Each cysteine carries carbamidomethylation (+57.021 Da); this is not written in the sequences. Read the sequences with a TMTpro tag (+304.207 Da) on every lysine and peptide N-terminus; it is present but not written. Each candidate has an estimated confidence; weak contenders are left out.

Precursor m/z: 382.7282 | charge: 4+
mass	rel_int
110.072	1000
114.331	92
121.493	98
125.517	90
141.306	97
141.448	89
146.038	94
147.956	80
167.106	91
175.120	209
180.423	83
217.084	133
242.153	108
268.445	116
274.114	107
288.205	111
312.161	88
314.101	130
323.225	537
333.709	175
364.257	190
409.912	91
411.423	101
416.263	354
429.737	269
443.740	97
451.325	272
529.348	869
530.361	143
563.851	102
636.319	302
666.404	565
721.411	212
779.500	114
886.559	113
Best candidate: IDESIHLQLR
Match confidence: confident, 99%
Formula: C61[13C]7H115N17[15N]2O20 | Calculated mass: 1526.8741 Da | Precursor error: +6.2 ppm | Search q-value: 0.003 | Taxon: Mus musculus | Neutral mass: 1526.884 Da | Residues whose order the peaks leave open: I1-S4
Interpreted peaks: y_1 +R 175.120 | y_2 +L 288.205 | y_3 +Q 416.263 | y_4 +L 529.348 | y_5 +H 666.404 | y_5++ 333.709 | y_6 +I 779.500 | int. ES 217.084 | int. LQ 242.153 | immonium H 110.072

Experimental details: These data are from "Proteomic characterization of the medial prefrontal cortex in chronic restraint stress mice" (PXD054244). Origin (species): Mus musculus. Experimental condition: material: medial prefrontal cortex. The protein sample was treated with trypsin for digestion. For these measurements the instrument was Orbitrap Fusion Lumos.